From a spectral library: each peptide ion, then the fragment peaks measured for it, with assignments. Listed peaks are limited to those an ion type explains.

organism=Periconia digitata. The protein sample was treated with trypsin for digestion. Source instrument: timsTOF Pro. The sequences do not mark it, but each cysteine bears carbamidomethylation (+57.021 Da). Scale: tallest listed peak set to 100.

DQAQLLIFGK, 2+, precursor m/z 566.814
[227.069, 1.9](b2-NH3)  [244.092, 1.9](b2)
[298.099, 2.2](b3-NH3)  [315.125, 5.8](b3)
[351.197, 13.2](y3)  [426.161, 6.5](b4-NH3)
[426.272, 5.6](internal-AQLL)  [443.195, 5.9](b4)
[577.365, 42.8](y5)  [652.323, 2.3](b6-NH3)
[669.355, 13.4](b6)  [690.453, 50.2](y6)
[801.476, 11.5](y7-NH3)  [818.514, 55.4](y7)
[889.544, 100.0](y8)  [1000.586, 4.7](y9-NH3)
How sure: 99%